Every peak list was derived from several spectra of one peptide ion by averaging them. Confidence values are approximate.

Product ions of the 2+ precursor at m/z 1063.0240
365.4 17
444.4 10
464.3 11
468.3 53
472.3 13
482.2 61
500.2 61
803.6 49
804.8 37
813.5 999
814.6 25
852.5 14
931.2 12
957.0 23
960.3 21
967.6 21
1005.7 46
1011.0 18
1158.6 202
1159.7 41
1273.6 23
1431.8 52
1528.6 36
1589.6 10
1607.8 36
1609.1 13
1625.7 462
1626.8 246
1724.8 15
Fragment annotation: 444.4 is y(4) | 960.3 is y(9) | 1158.6 is y(11) | 1273.6 is y(12) | 1431.8 is y(14) | 1528.6 is y(15) | 1625.7 is y(16) | 813.5 is y(16)++ | 957.0 is y(19)++ | 1005.7 is y(20)++ | 500.2 is b(5) | 967.6 is b(10) | 1607.8 is y(16)-H2O | 482.2 is b(5)-H2O | 1159.7 is y(11) 13C | 1626.8 is y(16) 13C
Shortlist:
1. DPSTVPPGTDPTTGETQGLVR	confident
Mods: none; Share of listed intensity explained: 89%; Species: Schizosaccharomyces pombe

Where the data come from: The sample was taken from Schizosaccharomyces pombe. Fragmentation method: CID. Fragment tolerance: 0.5 m/z.